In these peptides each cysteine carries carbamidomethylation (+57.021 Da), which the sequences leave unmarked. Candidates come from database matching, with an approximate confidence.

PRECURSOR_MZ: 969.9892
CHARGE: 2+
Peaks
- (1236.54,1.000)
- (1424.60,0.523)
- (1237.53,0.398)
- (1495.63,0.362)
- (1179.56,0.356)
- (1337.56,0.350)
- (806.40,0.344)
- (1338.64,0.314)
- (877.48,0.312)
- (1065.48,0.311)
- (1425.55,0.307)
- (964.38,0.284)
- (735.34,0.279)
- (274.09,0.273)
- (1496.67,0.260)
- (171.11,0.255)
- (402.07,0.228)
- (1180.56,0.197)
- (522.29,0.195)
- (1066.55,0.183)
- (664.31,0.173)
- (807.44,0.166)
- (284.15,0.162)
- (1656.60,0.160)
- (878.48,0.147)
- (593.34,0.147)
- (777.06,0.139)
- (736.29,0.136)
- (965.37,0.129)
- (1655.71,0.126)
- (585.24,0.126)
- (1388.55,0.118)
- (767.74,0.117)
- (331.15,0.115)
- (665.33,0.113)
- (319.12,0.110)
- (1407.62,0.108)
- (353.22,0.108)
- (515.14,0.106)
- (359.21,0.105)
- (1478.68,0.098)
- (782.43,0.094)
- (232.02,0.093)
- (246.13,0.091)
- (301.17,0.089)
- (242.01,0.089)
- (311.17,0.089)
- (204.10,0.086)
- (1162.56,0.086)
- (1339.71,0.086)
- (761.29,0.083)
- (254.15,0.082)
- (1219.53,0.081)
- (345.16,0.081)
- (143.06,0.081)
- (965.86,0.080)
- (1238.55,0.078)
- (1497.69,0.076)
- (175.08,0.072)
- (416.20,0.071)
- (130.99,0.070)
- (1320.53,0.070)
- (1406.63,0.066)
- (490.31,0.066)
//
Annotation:
175.08 → y1+
359.21 → y3+
522.29 → y4+
593.34 → y5+
664.31 → y6+
735.34 → y7+
806.40 → y8+
877.48 → y9+
964.38 → y10+
1065.48 → y11+
1179.56 → y12+
1236.54 → y13+
1337.56 → y14+
1424.60 → y15+
1495.63 → y16+
1655.71 → y17+
171.11 → b2+
284.15 → b3+
515.14 → b5+
1162.56 → y12-NH3+
1219.53 → y13-NH3+
1320.53 → y14-NH3+
1406.63 → y15-H2O+
1407.62 → y15-NH3+
1478.68 → y16-NH3+
585.24 → b6-NH3+
143.06 → a2+
416.20 → a4+
736.29 → y7+ 13C
807.44 → y8+ 13C
878.48 → y9+ 13C
965.37 → y10+ 13C
1066.55 → y11+ 13C
1180.56 → y12+ 13C
1237.53 → y13+ 13C
1338.64 → y14+ 13C
1425.55 → y15+ 13C
1496.67 → y16+ 13C
1656.60 → y17+ 13C
Suggested sequence: AVICASTGNTSAAAAAYALR - 0.99
PTMs: only the fixed ones; Calculated monoisotopic mass: 1937.9629 Da; Intensity explained: 77%; Cleavages seen: 17 of 19; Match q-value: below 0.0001; From protein: Threonine synthase (Tery_0140, Q11A39); Residues: 99-118; Neutral mass: 1937.964 Da; Stretches of unproven order: A1-V2, A18-L19

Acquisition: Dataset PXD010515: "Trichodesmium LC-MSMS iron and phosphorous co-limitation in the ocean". Species of origin: Trichodesmium erythraeum IMS101. Sample conditions: strain: IMS101. The digesting enzyme was trypsin. Source instrument: Orbitrap Fusion. Fragment masses are of low resolution, good to about 0.5 m/z.